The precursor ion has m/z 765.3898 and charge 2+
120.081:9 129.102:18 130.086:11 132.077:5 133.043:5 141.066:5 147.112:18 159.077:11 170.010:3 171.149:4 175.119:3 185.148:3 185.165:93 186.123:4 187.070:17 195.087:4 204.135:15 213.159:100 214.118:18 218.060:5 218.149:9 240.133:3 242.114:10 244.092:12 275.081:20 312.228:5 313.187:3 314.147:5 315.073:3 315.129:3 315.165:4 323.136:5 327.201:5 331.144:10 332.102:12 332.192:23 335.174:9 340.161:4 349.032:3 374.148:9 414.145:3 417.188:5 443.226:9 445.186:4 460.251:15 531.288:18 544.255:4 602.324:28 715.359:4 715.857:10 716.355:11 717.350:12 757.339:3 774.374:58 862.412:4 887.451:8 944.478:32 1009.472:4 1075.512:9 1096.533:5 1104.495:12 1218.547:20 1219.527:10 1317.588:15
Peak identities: 147.112 (y1 +K), 218.149 (y2 +A), 332.192 (y3 +N), 460.251 (y4 +Q), 531.288 (y5 +A), 602.324 (y6 +A), 717.350 (y7 +D), 774.374 (y8 +G), 887.451 (y9 +I), 944.478 (y10 +G), 1218.547 (y12 +NC(cam)), 213.159 (b2 +IV), 312.228 (b3 +V), 129.102 (y1-H2O), 130.086 (y1-NH3), 315.165 (y3-NH3), 443.226 (y4-NH3), 757.339 (y8-NH3), 185.165 (a2), 159.077 (int. DA-CO), 186.123 (int. VN-CO), 187.070 (int. DA), 214.118 (int. VN), 218.060 (int. C(cam)G), 244.092 (int. GDA), 275.081 (int. NC(cam)), 313.187 (int. VVN), 314.147 (int. AQN), 315.129 (int. GDAA), 331.144 (int. C(cam)GI), 332.102 (int. NC(cam)G), 374.148 (int. VNC(cam)), 445.186 (int. NC(cam)GI), 133.043 (Imm-C(cam))
Peptide matches:
1) IVVNC(cam)GIGDAAQNAK - 99%
Modifications: carbamidomethylation on C5
Calculated monoisotopic mass: 1528.7668 Da
Mass error: -1.1 ppm
Share of listed intensity explained: 77%
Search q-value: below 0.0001
Residues whose order the peaks leave open: I1-V2, N4-C5

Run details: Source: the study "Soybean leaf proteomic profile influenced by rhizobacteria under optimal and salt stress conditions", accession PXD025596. Organism: Glycine max. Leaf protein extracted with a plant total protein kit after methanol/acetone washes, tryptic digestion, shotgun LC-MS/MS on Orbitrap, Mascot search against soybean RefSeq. Peptides were generated by digestion with trypsin. Acquired on Q Exactive HF.